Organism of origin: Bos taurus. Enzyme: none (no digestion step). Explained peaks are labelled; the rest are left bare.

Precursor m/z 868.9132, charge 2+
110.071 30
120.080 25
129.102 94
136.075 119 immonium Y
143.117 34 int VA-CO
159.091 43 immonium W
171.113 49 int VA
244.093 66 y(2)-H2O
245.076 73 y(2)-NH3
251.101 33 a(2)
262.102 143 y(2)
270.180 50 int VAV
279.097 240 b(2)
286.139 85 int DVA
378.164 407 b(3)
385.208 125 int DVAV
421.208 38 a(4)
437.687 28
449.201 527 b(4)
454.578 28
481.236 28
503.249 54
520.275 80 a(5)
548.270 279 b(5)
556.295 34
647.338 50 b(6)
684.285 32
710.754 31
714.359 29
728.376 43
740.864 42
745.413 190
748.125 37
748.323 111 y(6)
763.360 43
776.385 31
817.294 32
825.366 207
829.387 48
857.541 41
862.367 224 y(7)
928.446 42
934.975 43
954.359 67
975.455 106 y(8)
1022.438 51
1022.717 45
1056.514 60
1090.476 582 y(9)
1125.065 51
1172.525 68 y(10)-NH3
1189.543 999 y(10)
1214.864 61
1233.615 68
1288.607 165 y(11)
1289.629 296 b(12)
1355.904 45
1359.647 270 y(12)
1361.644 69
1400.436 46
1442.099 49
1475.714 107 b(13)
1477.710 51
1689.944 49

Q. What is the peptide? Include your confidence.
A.
1. YDVAVVDLNKDGWQD (confidence 0.99)

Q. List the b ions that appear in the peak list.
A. b2, b3, b4, b5, b6, b12 and b13.

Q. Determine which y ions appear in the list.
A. y2, y6, y7, y8, y9, y10, y11 and y12.